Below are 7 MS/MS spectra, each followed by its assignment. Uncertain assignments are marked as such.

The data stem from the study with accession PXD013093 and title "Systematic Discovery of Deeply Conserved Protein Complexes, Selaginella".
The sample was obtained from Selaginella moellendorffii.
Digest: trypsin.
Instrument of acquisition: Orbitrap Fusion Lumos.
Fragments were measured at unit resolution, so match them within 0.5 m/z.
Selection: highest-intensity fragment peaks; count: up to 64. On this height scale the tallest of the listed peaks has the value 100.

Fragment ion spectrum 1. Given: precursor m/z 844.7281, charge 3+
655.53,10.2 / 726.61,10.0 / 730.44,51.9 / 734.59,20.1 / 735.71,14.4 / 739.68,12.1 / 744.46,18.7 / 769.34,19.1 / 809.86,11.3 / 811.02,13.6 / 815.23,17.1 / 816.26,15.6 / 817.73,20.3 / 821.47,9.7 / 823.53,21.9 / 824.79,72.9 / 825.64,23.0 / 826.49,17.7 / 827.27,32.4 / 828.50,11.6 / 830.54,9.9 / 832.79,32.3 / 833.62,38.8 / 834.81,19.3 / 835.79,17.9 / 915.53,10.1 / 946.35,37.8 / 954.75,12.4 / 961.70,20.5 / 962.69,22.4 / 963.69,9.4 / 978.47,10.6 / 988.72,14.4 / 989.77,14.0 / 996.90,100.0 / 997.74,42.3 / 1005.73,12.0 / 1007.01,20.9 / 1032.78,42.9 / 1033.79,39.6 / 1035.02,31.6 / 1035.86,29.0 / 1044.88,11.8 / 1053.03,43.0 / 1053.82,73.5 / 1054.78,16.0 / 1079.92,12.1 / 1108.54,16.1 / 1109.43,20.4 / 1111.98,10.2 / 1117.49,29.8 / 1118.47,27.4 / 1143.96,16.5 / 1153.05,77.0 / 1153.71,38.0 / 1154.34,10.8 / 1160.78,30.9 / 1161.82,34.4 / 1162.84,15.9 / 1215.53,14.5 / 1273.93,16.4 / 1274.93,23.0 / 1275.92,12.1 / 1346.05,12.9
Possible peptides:
  LNAQLTNEPHFSQGM[Oxidation]FQ[Deamidated]FDYK - 25%
  LNAQLTNEPHFSQGM[Oxidation]FQFDYK at M+1 - 15%
Matched peaks for the leading candidate: 769.34 -> b14(2+) or y19(3+); 824.79 -> y13(2+); 946.35 -> y15(2+); 996.90 -> y16(2+); 1053.82 -> y17(2+); 1111.98 -> b19(2+); 1117.49 -> y18(2+); 1153.05 -> y19(2+)

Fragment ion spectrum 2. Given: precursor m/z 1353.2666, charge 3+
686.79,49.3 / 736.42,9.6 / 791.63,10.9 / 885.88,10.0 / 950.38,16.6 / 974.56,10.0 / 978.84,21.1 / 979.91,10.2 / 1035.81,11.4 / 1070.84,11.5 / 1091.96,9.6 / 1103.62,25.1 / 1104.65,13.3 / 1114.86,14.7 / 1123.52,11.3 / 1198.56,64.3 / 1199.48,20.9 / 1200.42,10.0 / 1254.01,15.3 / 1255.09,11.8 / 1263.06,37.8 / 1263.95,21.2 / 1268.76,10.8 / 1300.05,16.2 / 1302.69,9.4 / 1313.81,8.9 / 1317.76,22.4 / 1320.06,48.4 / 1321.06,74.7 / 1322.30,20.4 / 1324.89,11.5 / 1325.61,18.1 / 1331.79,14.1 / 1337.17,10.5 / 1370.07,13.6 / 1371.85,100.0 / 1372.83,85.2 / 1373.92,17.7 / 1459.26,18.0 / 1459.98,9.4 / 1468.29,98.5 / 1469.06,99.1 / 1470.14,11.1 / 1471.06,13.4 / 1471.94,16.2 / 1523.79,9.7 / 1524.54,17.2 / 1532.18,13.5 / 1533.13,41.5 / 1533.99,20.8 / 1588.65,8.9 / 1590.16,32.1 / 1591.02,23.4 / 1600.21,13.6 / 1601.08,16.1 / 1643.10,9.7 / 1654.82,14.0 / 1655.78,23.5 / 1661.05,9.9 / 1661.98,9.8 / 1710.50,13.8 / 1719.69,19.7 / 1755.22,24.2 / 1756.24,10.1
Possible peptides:
  EPSSM[Oxidation]AEEDEPVVDEPASALGEAVEVPEQ[Deamidated]HAEDETTSK at M+2 - 90%
Matched peaks: 686.79 -> y12(2+); 736.42 -> y13(2+); 885.88 -> y16(2+); 950.38 -> y17(2+); 1035.81 -> y19(2+); 1114.86 -> y21(2+); 1198.56 -> y23(2+); 1263.06 -> y24(2+); 1321.06 -> y25(2+); 1370.07 -> y26(2+); 1468.29 -> y28(2+); 1533.13 -> y29(2+); 1588.65 -> b30(2+); 1590.16 -> y30(2+); 1654.82 -> y31(2+); 1719.69 -> y32(2+); 1755.22 -> y33(2+)

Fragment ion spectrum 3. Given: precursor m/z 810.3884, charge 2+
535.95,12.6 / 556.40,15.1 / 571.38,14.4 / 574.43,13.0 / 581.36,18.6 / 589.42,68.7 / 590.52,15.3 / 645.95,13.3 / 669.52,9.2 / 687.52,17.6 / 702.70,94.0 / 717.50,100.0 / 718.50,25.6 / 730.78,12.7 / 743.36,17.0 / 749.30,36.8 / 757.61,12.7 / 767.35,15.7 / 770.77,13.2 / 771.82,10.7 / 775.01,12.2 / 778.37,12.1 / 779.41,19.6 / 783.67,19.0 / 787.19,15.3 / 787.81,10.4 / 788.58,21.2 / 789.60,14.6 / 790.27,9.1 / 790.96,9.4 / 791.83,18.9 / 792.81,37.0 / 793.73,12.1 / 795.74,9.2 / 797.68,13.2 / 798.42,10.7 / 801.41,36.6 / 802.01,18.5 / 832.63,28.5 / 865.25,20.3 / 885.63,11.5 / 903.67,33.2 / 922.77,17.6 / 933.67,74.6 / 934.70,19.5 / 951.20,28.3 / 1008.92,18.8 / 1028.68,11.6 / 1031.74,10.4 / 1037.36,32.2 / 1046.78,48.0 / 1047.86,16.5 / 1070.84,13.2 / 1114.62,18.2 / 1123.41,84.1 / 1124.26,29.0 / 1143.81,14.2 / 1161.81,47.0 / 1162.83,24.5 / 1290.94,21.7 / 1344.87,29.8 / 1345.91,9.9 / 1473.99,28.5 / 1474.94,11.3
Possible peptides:
  SELEN[Deamidated]LTDKPSEEK - 99%
Matched peaks: 556.40 -> b5-H2O; 574.43 -> b5; 589.42 -> y5; 590.52 -> y5+i; 669.52 -> b6-H2O; 687.52 -> b6; 702.70 -> y12(2+); 717.50 -> y6; 718.50 -> y6+i; 788.58 -> b7; 801.41 -> precursor-H2O(2+); 832.63 -> y7; 885.63 -> b8-H2O; 903.67 -> b8; 933.67 -> y8; 934.70 -> y8+i; 1031.74 -> b9; 1046.78 -> y9; 1047.86 -> y9+i; 1143.81 -> y10-H2O; 1161.81 -> y10; 1162.83 -> y10+i; 1290.94 -> y11; 1344.87 -> b12; 1345.91 -> b12+i; 1473.99 -> b13; 1474.94 -> b13+i

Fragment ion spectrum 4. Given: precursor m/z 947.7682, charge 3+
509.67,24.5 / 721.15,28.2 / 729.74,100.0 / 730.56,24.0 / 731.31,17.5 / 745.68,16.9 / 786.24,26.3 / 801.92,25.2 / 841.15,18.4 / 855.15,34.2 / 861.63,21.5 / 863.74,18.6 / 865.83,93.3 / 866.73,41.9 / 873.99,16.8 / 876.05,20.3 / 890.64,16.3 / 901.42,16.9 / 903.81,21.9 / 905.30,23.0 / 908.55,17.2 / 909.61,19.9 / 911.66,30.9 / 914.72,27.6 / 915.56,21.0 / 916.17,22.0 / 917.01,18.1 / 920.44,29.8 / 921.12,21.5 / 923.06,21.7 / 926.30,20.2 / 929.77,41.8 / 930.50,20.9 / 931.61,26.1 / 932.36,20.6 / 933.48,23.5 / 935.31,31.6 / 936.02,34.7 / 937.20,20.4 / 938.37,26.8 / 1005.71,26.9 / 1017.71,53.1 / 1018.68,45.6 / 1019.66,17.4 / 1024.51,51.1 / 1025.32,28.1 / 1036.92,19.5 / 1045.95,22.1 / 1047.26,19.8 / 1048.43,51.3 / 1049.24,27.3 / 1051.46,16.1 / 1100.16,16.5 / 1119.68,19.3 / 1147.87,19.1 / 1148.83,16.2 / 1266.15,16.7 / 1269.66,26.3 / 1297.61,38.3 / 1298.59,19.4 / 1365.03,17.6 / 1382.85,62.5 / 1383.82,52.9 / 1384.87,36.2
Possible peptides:
  AFEEQYGGEEELPQTNPGFNNPPFK at M+2 - 40%
  AFEEQYGGEEELPQTNPGFNN[Deamidated]PPFK at M+1 - 10%
  AFEEQYGGEEELPQTNPGFN[Deamidated]NPPFK at M+1 - 5%
Matched peaks for the leading candidate: 509.67 -> y9(2+); 729.74 -> y13(2+); 786.24 -> y14(2+); 855.15 -> b15(2+); 863.74 -> y7; 920.44 -> y8; 1017.71 -> y9; 1036.92 -> y19(2+); 1119.68 -> b20(2+); 1269.66 -> b11; 1382.85 -> b12; 1383.82 -> b12+i

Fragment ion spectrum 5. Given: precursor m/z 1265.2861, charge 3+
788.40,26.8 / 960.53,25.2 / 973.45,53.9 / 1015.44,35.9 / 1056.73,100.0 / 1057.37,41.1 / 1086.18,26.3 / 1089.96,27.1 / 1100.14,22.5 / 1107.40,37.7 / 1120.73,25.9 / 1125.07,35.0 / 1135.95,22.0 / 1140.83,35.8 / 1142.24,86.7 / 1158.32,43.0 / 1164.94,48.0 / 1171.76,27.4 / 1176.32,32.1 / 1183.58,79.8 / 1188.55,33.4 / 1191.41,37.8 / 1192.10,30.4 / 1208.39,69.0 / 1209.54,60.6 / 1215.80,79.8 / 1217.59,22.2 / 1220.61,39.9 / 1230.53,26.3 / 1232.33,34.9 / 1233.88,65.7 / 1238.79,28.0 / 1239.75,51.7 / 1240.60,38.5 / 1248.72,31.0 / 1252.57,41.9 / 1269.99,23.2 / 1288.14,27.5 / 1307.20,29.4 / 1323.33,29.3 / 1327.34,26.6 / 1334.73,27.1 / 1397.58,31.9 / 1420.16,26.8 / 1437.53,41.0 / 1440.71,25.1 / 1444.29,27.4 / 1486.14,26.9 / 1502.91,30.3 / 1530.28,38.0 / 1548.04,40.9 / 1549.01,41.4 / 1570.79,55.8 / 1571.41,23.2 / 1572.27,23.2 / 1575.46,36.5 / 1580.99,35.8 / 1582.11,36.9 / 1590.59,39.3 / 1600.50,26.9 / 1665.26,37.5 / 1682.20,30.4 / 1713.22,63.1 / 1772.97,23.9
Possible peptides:
  LKEPADGEASQEPVETPPVDEPAHEPAEVLEQN[Deamidated]LK - 45%
  LKEPADGEASQEPVETPPVDEPAHEPAEVLEQ[Deamidated]NLK - 25%
Matched peaks for the leading candidate: 788.40 -> y14(2+); 973.45 -> y8; 1057.37 -> y19(2+); 1086.18 -> y30(3+); 1107.40 -> y20(2+); 1140.83 -> b32(3+); 1142.24 -> y32(3+); 1269.99 -> y23(2+); 1327.34 -> b25(2+); 1334.73 -> y24(2+) or b13-H2O; 1570.79 -> y29(2+)

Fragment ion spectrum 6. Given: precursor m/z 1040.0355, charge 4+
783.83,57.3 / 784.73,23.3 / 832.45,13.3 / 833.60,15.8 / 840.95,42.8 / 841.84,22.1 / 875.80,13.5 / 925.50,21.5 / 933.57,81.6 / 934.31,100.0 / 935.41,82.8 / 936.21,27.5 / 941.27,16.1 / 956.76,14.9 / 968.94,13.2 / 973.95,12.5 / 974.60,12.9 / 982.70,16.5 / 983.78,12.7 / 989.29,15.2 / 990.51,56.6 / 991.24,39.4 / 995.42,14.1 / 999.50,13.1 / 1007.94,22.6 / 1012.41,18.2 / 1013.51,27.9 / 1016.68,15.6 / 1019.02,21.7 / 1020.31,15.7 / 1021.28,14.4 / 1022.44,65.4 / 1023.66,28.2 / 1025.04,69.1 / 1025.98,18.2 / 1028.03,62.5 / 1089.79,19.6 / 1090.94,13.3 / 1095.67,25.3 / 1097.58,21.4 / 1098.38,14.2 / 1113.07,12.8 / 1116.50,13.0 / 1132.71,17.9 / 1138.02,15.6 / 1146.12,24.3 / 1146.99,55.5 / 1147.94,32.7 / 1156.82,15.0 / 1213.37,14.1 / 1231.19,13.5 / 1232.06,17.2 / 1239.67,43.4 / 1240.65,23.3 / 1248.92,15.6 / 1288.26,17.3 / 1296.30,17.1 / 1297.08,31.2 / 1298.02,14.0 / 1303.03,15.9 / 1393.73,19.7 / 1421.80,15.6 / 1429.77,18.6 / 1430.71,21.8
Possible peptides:
  RPASNMDPYVVTSMIAETTILWNPPTETENVVKPINK at M+1 - 15%
  RPASNMDPYVVTSMIAETTILWNPPTETEN[Deamidated]VVKPINK - 10%
  RPASNMDPYVVTSMIAETTILWNPPTETENVVKPIN[Deamidated]K - 10%
Matched peaks for the leading candidate: 933.57 -> y16(2+); 982.70 -> b18(2+); 1089.79 -> b20(2+); 1146.12 -> b21(2+); 1296.30 -> b23(2+)

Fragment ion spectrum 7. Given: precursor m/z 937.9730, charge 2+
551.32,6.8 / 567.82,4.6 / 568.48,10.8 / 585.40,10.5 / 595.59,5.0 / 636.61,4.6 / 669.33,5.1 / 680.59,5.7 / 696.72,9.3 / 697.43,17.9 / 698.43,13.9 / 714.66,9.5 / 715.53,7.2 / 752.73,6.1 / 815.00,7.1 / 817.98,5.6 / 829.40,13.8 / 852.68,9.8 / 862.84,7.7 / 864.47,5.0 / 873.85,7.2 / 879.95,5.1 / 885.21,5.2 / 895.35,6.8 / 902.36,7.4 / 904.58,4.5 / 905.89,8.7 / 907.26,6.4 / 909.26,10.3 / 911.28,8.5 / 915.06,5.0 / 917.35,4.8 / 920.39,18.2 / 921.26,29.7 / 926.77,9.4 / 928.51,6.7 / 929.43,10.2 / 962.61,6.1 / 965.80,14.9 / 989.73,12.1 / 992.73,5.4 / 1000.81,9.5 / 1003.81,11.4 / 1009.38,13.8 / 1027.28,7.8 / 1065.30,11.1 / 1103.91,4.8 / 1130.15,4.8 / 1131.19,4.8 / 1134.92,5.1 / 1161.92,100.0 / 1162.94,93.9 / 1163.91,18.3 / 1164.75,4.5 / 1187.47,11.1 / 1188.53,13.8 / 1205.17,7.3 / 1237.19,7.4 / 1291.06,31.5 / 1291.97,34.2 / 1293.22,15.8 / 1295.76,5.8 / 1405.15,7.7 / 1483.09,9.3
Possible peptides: unassigned